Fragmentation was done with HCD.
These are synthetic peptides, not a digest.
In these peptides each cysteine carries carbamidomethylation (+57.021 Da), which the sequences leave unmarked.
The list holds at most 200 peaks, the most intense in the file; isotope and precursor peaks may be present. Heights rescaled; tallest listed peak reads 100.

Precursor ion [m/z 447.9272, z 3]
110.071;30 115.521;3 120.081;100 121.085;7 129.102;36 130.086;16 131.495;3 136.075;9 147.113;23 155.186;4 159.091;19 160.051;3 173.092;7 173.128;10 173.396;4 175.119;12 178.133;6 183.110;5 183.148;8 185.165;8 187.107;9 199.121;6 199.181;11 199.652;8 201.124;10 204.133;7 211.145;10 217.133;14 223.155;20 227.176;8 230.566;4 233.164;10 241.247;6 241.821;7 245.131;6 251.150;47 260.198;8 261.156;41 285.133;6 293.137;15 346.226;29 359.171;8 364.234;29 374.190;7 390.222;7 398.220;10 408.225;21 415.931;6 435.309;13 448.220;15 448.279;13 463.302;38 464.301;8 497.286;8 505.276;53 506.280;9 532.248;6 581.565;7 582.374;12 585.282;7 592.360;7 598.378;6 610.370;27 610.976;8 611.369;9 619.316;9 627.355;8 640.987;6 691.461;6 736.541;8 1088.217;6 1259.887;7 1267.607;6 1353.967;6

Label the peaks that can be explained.
y(1) +K 147.113; y(2) +G 204.133; y(3) +G 261.156; y(4) +F 408.225; y(5) +P 505.276; y(6) +N 619.316; b(2) +HL 251.150; b(3) +L 364.234; b(4) +V 463.302; b(5) +F 610.370; y(1)-H2O 129.102; y(1)-NH3 130.086; y(2)-NH3 187.107; b(3)-H2O 346.226; b(5)-H2O 592.360; a(2) 223.155; a(4) 435.309; a(5) 582.374; internal LL-CO 199.181; internal LL 227.176; internal NPF 359.171; imm(H) 110.071; imm(F) 120.081; imm(F) iso1 121.085; b(4) iso1 464.301; y(5) iso1 506.280; b(5) iso1 611.369

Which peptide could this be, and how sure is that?
HLLVFINPFGGK 99%

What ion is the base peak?
The m/z 120.081 peak is imm(F), meaning the immonium ion of phenylalanine.

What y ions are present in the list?
y1, y2, y3, y4, y5 and y6.

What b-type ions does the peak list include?
b2, b3, b4 and b5.

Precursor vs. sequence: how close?
Error -0.5 ppm vs. calculated m/z 447.9274.